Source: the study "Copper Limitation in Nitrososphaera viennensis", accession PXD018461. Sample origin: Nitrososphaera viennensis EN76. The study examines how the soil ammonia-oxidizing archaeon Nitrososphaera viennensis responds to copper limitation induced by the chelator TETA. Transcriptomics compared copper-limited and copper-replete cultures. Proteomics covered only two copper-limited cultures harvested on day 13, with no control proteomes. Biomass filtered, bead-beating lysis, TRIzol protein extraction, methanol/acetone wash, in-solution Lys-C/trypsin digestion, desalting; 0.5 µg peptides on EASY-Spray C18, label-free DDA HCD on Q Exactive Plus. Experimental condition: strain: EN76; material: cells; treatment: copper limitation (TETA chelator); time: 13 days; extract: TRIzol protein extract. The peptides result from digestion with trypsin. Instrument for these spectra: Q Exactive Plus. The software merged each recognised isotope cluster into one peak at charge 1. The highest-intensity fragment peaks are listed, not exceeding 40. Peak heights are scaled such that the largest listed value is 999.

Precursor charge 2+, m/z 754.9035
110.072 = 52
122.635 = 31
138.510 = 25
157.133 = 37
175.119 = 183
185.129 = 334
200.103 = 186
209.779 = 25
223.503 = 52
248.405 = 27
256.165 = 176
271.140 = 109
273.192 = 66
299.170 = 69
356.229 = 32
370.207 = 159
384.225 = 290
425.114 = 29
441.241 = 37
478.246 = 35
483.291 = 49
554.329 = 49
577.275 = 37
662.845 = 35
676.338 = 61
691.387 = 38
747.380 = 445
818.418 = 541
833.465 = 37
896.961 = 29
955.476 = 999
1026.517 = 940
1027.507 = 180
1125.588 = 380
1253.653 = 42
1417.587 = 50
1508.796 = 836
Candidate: IAAQVAHAAVMAAER (high)
Calculated mass: 1507.7929 Da
Error: -0.3 ppm
Matched intensity: 92%
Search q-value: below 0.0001
Precursor neutral mass: 1507.792 Da
Residues the ladder does not order: I1-A2, M11-E14
Assignments: {"110.072": "Imm-H", "157.133": "a2", "175.119": "y1", "185.129": "b2", "200.103": "int. AQ", "256.165": "b3", "271.140": "int. AAQ", "299.170": "int. AQV", "356.229": "a4", "370.207": "int. AAQV", "384.225": "b4", "478.246": "y9 2+", "483.291": "b5", "554.329": "b6", "577.275": "y5", "662.845": "y13 2+", "676.338": "y6", "691.387": "b7", "747.380": "y7", "818.418": "y8", "833.465": "b9", "955.476": "y9", "1026.517": "y10", "1125.588": "y11", "1253.653": "y12", "1508.796": "prec"}